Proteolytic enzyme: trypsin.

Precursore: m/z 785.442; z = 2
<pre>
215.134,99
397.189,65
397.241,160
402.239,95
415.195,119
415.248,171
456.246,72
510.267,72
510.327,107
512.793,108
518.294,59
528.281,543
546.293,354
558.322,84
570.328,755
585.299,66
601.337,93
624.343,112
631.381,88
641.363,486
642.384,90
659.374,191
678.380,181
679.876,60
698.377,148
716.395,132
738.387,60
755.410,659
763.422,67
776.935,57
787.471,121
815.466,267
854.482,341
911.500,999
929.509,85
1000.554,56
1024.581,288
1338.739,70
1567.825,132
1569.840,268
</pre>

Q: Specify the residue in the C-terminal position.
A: Arginine, i.e. R.

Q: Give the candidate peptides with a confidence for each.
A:
- TLLSMIGVNAPANIR: confident

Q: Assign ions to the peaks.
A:
  402.239 y3
  570.328 y5
  641.363 y6
  755.410 y7
  854.482 y8
  911.500 y9
  456.246 y9^2+
  1024.581 y10
  512.793 y10^2+
  678.380 y13^2+
  215.134 b2
  415.248 b4
  546.293 b5
  659.374 b6
  716.395 b7
  815.466 b8
  929.509 b9
  1000.554 b10
  624.343 y6-17
  738.387 y7-17
  1338.739 y13-17
  397.241 b4-18
  528.281 b5-18
  698.377 b7-18
  518.294 a5
  631.381 a6
  787.471 a8
  776.935 parent-17^2+

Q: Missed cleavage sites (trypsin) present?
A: No, none.

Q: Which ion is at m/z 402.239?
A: m/z 402.239, ion y3, the last 3 residues (NIR), charge 1+.

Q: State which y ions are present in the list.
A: y3, y5, y6, y7, y8, y9, y10 and y13.

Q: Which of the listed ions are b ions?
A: b2, b4, b5, b6, b7, b8, b9 and b10.